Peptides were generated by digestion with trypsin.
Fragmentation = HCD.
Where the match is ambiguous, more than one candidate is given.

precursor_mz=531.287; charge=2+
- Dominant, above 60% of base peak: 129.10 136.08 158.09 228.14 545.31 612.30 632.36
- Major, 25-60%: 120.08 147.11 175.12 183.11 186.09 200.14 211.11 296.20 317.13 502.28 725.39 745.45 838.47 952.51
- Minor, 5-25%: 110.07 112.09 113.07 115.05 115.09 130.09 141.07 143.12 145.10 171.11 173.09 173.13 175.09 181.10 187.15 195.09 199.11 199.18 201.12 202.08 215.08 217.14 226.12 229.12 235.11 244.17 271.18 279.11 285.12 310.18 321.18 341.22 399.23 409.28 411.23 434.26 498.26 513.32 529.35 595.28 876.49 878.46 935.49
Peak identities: [(129.10, "y1-H2O"), (130.09, "y1-NH3"), (147.11, "y1"), (158.09, "a2"), (186.09, "b2"), (317.13, "b3"), (321.18, "y3"), (434.26, "y4"), (632.36, "y6"), (745.45, "y7"), (876.49, "y8")]
Top candidate: NAMLPTISSK
Reliability: secure, 99%
Calculated monoisotopic mass: 1060.5587 Da
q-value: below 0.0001
Measured neutral mass: 1060.559 Da